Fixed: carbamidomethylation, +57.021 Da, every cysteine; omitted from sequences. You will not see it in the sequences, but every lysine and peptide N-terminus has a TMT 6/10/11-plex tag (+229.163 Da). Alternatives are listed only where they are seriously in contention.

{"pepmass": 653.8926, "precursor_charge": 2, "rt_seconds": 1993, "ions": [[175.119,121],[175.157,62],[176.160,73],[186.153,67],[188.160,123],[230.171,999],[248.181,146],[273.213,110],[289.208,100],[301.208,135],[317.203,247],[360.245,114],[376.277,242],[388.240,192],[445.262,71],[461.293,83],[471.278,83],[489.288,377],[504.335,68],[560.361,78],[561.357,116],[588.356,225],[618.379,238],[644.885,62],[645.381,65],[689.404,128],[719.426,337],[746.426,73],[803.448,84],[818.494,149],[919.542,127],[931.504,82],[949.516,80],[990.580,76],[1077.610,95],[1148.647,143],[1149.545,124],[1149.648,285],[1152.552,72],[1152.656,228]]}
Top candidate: GTTLSGGQK (0.99)
Molecular formula: C50[13C]8H101N13[15N]2O18 | Precursor mass error: +3.7 ppm | Backbone bonds with an ion: 6 of 8 | Organism: Mus musculus | Observed mass: 1305.771 Da | Residues whose order the peaks leave open: G1-T2, L4-S5
Peaks accounted for:
- tag ion, 230.171
- a2, 360.245
- y1, 376.277
- b2, 388.240
- a3, 461.293
- b3-H2O, 471.278
- b3, 489.288
- y2, 504.335
- y3, 561.357
- y4, 618.379
- p-H2O 2+, 644.885
- p-NH3 2+, 645.381
- b5, 689.404
- b6, 746.426
- b7, 803.448
- y6, 818.494
- y7, 919.542
- b8, 931.504

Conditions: Sample: Mus musculus. Cleavage enzyme: trypsin. Mass spectrometer: Orbitrap Fusion Lumos.